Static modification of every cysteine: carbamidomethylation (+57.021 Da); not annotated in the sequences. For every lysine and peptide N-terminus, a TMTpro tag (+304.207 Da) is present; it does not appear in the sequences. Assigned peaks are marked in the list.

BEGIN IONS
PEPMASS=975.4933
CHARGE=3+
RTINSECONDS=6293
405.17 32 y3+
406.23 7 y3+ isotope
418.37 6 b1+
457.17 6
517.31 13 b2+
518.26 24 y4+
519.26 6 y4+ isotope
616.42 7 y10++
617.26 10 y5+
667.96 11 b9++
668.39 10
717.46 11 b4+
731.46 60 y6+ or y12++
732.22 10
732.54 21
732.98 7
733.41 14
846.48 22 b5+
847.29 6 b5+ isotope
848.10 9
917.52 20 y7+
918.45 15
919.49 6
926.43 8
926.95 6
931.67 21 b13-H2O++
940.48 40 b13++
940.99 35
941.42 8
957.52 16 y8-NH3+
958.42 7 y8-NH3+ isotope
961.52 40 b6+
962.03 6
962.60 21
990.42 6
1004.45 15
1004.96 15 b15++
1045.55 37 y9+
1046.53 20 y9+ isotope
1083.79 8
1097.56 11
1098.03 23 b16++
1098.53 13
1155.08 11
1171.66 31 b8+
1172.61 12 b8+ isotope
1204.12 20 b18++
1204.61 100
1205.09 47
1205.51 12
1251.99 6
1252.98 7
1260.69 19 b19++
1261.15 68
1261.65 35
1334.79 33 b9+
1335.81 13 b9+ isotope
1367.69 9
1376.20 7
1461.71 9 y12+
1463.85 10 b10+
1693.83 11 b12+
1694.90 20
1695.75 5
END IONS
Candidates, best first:
#1 LVSIEDPLYEDDWAGWNVITER 99%
Molecular formula: C127[13C]7H199N29[15N]2O42
Precursor error: +0.6 ppm
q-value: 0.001
From protein: Enolase (eno, A0A291Q9C5)
Specificity: one end was not made by the enzyme
Residues whose order the peaks leave open: S3-I4, P7-L8, A14-G15, T20-R22

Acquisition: The biological source of the sample is Streptomyces formicae. The sample: material: whole-cell biomass; medium: SFM agar; time: 5 days growth. Proteins were proteolysed with trypsin. For these measurements the instrument was Orbitrap Eclipse and fragmentation was done by CID. Fragment masses are of low resolution, good to about 0.5 m/z.